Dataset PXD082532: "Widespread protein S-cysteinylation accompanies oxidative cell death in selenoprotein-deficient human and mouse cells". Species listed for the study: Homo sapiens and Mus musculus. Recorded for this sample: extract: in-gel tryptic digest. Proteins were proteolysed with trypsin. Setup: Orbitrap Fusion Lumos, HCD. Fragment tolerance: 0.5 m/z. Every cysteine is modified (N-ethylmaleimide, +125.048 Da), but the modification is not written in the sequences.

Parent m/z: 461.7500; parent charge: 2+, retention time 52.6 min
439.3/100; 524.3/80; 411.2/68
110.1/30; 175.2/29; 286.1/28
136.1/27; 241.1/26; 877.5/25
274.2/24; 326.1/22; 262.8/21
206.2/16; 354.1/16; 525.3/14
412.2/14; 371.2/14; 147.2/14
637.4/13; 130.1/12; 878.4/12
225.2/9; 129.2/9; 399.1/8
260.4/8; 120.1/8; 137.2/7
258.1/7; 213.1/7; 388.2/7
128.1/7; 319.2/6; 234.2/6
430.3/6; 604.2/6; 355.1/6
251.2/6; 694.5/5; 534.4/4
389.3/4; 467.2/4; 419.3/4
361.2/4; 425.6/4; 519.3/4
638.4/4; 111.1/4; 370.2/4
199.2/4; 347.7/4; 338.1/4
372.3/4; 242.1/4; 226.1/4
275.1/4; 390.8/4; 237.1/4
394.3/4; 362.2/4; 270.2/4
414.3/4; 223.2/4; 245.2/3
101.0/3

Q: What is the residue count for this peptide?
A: 7 amino acid residues.

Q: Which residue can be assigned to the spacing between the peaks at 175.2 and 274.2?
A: Delta = 99.0; match: valine (V) (residue mass 99.1).

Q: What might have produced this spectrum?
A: CGIIHVR
Confidence: 99%

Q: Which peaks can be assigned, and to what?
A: 110.1 -> immonium H | 175.2 -> y1 | 258.1 -> a2 | 262.8 -> y4(2+) | 274.2 -> y2 | 286.1 -> b2 | 319.2 -> y5(2+) | 347.7 -> y6(2+) | 371.2 -> a3 | 394.3 -> y3-NH3 | 399.1 -> b3 | 411.2 -> y3 | 412.2 -> y3 M+1 | 524.3 -> y4 | 525.3 -> y4 M+1 | 637.4 -> y5 | 638.4 -> y5 M+1 | 694.5 -> y6

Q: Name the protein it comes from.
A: Serrate RNA effector molecule homolog (SRRT, Q9BXP5, Homo sapiens), residues 640 to 646; it is shared, with other genes numbering 1.

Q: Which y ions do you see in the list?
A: y1, y2, y3, y4, y5 and y6.